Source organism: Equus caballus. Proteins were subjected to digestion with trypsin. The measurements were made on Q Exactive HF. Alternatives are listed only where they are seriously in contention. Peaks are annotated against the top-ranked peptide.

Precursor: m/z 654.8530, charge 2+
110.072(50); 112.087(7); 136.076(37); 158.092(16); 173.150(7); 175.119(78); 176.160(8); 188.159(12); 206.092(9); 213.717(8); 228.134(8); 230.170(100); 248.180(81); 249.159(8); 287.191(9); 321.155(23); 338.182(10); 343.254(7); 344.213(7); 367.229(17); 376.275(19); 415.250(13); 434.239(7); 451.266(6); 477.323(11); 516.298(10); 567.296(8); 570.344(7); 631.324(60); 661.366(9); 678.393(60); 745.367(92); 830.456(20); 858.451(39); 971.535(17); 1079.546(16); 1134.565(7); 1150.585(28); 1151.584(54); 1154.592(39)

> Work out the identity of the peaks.
175.119 y1+; 338.182 y2+; 451.266 y3+; 678.393 y5+; 287.191 b1+; 344.213 b2+; 415.250 b3+; 516.298 b4+; 631.324 b5+; 745.367 b6+; 858.451 b7+; 971.535 b8+; 158.092 y1-NH3+; 321.155 y2-NH3+; 434.239 y3-NH3+; 661.366 y5-NH3+; 830.456 a7+; 228.134 int NI; 112.087 R-NH3 immonium; 136.076 Y immonium; 230.170 whole tag

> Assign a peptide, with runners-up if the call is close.
1. [TMT6plex]-GGATDNILYR: 99%

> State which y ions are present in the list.
y1, y2, y3 and y5.